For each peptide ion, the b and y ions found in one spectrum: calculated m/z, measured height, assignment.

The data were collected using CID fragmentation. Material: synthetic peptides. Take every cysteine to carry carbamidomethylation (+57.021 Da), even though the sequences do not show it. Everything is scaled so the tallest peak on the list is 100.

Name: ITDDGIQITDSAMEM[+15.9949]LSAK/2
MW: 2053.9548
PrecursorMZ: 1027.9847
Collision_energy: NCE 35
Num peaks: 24
445.19 7 b4
502.21 7 b5
565.30 7 y5
615.30 10 b6
694.34 13 y6
743.36 17 b7
805.89 3 y15^2+
825.38 17 y7
856.44 27 b8
863.41 3 y16^2+
896.42 13 y8
920.92 3 y17^2+
957.49 7 b9
971.44 3 y18^2+
983.45 30 y9
1072.52 10 b10
1098.48 30 y10
1199.53 100 y11
1230.58 7 b12
1312.61 40 y12
1440.67 53 y13
1553.76 3 y14
1610.78 7 y15
1750.79 3 b16

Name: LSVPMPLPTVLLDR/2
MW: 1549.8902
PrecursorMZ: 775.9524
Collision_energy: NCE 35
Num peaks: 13
397.24 2 b4
512.31 4 y9^2+
516.31 1 y4
528.29 2 b5
615.38 1 y5
626.36 100 y11^2+
675.89 15 y12^2+
719.41 6 y13^2+
738.42 1 b7
813.48 7 y7
1023.62 34 y9
1154.66 2 y10
1251.71 16 y11

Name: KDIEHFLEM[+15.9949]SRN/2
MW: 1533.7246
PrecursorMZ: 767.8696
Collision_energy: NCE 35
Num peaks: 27
244.13 8 b2
357.21 4 b3
376.19 4 y3
383.18 1 y6^2+
442.24 4 b7^2+
456.72 4 y7^2+
486.26 8 b4
506.76 3 b8^2+
523.23 13 y4
525.25 11 y8^2+
580.28 13 b9^2+
589.77 8 y9^2+
623.31 24 b5
646.31 32 y10^2+
652.27 28 y5
701.84 100 b11^2+
703.82 33 y11^2+
770.38 3 b6
883.47 12 b7
912.42 22 y7
1012.51 17 b8
1049.48 29 y8
1159.55 4 b9
1178.53 8 y9
1246.58 1 b10
1291.61 18 y10
1406.64 3 y11

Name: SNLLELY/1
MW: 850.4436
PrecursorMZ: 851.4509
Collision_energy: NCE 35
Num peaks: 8
295.17 1 y2
315.17 7 b3
424.21 2 y3
428.25 8 b4
537.29 3 y4
557.29 35 b5
650.38 2 y5
670.38 100 b6